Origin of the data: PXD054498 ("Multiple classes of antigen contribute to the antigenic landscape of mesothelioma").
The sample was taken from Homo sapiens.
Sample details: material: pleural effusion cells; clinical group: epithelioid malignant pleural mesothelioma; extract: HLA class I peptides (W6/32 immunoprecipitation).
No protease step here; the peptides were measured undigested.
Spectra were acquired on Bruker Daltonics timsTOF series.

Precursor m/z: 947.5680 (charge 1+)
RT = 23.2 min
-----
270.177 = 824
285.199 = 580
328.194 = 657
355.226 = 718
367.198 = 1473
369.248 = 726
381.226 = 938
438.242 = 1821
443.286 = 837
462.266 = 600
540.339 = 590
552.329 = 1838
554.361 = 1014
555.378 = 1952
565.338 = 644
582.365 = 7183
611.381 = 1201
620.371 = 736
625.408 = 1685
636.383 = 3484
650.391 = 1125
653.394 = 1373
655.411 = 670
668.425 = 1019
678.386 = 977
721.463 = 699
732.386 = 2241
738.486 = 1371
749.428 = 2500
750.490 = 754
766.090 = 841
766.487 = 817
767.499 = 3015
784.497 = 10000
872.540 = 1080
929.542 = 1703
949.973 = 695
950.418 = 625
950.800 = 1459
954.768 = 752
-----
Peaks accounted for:
  678.386 y6
  749.428 y7 +A
  270.177 b3 +VVA
  369.248 b4 +V
  582.365 b6 +GR
  653.394 b7 +A
  766.487 b8 +L
  732.386 y7-17
  565.338 b6-17
  636.383 b7-17
  625.408 a7
  738.486 a8
  929.542 prec-18
Suggested sequence: VVAVGRALY (99%)
Mods: none
Chemical formula: C44H74N12O11
Matched intensity: 40%
Bonds covered: 6 of 8
Organism: Homo sapiens
Order not fixed by the main ion series: G5-R6